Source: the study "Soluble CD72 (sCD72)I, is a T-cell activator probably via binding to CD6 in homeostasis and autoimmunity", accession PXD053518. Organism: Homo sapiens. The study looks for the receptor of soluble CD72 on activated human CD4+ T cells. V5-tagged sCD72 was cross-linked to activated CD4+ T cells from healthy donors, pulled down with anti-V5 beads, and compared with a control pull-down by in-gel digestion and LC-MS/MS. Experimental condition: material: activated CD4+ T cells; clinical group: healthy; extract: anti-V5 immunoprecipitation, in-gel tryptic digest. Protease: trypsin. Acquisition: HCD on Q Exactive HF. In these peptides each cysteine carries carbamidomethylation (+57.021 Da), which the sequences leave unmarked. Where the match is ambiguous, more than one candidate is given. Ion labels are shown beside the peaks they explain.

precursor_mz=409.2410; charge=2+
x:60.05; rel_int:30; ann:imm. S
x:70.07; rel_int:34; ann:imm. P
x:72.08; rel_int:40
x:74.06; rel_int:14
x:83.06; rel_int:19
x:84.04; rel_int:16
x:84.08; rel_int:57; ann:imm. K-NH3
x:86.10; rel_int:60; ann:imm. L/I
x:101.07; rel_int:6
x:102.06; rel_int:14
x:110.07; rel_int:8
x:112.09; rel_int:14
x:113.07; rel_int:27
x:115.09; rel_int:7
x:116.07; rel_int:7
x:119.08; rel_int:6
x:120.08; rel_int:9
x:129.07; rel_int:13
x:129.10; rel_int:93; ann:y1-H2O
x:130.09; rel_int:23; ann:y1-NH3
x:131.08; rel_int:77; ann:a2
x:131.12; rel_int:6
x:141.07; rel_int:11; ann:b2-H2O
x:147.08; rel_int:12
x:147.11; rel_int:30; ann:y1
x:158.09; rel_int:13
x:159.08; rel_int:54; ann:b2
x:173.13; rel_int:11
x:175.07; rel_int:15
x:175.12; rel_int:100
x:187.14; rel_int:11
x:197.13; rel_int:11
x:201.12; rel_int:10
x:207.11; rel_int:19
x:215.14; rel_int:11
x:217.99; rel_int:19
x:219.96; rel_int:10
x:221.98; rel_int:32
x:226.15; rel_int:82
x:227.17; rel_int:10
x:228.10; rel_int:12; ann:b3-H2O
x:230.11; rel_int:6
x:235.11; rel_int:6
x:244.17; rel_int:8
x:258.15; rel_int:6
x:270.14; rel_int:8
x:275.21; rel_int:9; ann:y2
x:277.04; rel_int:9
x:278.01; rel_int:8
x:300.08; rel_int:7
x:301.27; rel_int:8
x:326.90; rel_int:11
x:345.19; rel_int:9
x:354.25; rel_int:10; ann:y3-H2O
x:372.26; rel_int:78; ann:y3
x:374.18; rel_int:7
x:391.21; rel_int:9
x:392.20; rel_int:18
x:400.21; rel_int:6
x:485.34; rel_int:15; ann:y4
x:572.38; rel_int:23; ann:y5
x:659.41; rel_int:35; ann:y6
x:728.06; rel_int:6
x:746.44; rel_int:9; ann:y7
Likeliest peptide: ASSSLPKK
Chance of being right: 0.99
Monoisotopic mass: 816.4705 Da
Precursor error: -3.8 ppm
Share of listed intensity explained: 48%
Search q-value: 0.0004
Protein: Leydig cell tumor 10 kDa protein homolog (C19orf53, Q9UNZ5)
Species: Homo sapiens
Neutral mass: 816.467 Da
Order taken from the database: none